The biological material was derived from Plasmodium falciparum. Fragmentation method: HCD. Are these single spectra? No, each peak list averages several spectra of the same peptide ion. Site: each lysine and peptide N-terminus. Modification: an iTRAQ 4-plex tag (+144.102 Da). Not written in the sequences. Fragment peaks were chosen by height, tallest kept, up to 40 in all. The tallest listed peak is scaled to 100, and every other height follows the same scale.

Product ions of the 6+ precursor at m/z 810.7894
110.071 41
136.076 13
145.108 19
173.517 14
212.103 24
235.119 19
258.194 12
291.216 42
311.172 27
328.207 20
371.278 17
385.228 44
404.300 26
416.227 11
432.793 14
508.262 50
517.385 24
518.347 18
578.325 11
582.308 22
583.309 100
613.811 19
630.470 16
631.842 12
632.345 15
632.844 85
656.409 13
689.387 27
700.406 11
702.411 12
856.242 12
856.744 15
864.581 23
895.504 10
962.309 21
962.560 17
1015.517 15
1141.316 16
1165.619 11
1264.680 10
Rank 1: ILFHNMDPNVIPDKNLSSDKEKNPFFHIQPHLILK
Certainty: fairly high, 90%
Formula: C211[13C]15H356N55[15N]5O56S; Intensity explained: 52%; Bond coverage: 13 of 34; Order not shown by the fragments: M6-D7, P8-N9, V10-I11, P12-Q29, P30-H31
Peak assignments: 508.26 (b7++), 385.23 (b5++), 291.22 (y1), 110.07 (Imm-H), 311.17 (PNV internal), 404.30 (y2), 212.10 (PN internal), 517.39 (y3), 864.58 (y6), 328.21 (b4++), 145.11 (whole tag), 235.12 (PH internal), 613.81 (b9++), 518.35 (b3), 371.28 (b2), 630.47 (y4), 1141.32 (y24+++), 1015.52 (b7), 432.79 (y6++), 258.19 (b1)